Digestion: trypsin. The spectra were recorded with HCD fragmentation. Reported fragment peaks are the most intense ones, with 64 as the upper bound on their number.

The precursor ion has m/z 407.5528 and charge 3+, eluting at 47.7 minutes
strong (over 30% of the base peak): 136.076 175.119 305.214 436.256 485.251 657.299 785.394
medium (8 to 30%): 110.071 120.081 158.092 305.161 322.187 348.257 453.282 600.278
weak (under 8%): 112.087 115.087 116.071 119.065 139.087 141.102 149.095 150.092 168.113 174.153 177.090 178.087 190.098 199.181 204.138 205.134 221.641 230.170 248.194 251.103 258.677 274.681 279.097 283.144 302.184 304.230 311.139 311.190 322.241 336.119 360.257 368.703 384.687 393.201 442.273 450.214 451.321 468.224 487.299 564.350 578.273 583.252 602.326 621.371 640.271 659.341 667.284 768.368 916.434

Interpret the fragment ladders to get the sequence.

The precursor, m/z 407.5528 with charge state 3+, has neutral mass 1219.637 Da.

The y ions, taken from the C-terminus, build up from water plus a proton (19.018):
y1 175.119: +156.101 = R
y2 322.187: +147.068 = F
y3 485.251: +163.064 = Y
y4 600.278: +115.027 = D
y5 657.299: +57.021 = G
Gap between the last y ion and the whole peptide (MH+): 563.34 = a mass that would fit K(+304.21) + M

Reading the b ions from the N-terminus, with a proton (1.007) as the start:
b2 564.350: +563.343 = a mass that would fit K(+304.21) + M
b3 621.371: +57.021 = G

Reading, N- to C-terminus: {563.343}GDYFR (unresolved stretches are given as masses).

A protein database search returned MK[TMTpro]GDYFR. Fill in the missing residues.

Gap 563.343 -> MK[TMTpro] (563.343)
Calculated mass 1219.634 Da; observed 1219.637 Da.

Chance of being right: 99%
What each peak is: [(657.30, "y_5"), (485.25, "y_3"), (305.21, "tag ion"), (175.12, "y_1"), (136.08, "Imm-Y"), (600.28, "y_4"), (322.19, "y_2"), (120.08, "Imm-F"), (305.16, "y_2-NH3"), (158.09, "y_1-NH3"), (283.14, "internal-YF-CO"), (336.12, "internal-GDY"), (251.10, "internal-DY-CO"), (368.70, "b_4++"), (468.22, "y_3-NH3"), (302.18, "b_3-H2O++"), (311.19, "b_3++"), (112.09, "Imm-R-NH3"), (564.35, "b_2"), (640.27, "y_5-NH3"), (583.25, "y_4-NH3"), (311.14, "internal-YF"), (621.37, "b_3"), (279.10, "internal-DY")]